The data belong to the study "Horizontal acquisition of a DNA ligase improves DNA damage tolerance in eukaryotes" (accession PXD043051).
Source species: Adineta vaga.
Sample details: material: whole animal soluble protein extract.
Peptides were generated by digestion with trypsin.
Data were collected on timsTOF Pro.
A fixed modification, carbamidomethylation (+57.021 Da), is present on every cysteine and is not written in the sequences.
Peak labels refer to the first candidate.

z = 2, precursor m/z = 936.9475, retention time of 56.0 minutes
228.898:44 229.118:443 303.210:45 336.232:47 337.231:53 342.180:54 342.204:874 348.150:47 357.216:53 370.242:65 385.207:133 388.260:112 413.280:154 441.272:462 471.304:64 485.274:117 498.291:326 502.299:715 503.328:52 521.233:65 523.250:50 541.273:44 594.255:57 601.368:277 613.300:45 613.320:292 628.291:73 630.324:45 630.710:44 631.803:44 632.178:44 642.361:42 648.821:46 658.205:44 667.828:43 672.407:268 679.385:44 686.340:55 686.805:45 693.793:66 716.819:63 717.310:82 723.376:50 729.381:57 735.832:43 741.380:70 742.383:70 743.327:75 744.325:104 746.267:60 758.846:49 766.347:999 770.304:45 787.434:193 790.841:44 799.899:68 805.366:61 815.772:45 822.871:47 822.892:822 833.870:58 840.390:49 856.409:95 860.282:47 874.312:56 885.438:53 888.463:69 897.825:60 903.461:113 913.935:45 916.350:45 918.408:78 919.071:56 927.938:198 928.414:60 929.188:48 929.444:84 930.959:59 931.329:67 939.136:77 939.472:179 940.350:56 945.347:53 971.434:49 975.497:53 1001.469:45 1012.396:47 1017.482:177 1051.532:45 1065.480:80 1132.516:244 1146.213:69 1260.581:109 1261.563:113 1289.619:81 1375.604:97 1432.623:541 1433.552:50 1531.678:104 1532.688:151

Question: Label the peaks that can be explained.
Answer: 229.118 -> b2+; 342.180 -> int. VNQ; 342.204 -> b3+; 385.207 -> int. IVGD; 388.260 -> y3+; 413.280 -> a4+; 441.272 -> b4+; 485.274 -> y4-NH3+; 498.291 -> b5+; 502.299 -> y4+; 601.368 -> y5+; 613.320 -> b6+; 672.407 -> y6+; 716.819 -> y13++; 723.376 -> b7-H2O+; 741.380 -> b7+; 766.347 -> y14++; 787.434 -> y7+; 822.892 -> y15++; 856.409 -> b8+; 885.438 -> y8-NH3+; 927.938 -> p-H2O++; 971.434 -> b9+; 1017.482 -> y9+; 1132.516 -> y10+; 1260.581 -> y11+; 1375.604 -> y12+; 1432.623 -> y13+; 1531.678 -> y14+; 1532.688 -> y14+ isotope

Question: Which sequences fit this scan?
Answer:
#1 DIIVGDQDDDDAVNQIK (confidence 99%)

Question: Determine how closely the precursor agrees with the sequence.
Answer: The calculated m/z equals 936.9447; accordingly, the error equals +3.0 ppm.

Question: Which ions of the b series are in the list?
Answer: b2, b3, b4, b5, b6, b7, b8 and b9.

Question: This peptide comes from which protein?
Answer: RNA-binding protein 8A (EDS130_LOCUS43735, A0A815U847, Adineta ricciae), residues 21 to 37; number of other genes with the same peptide: 2.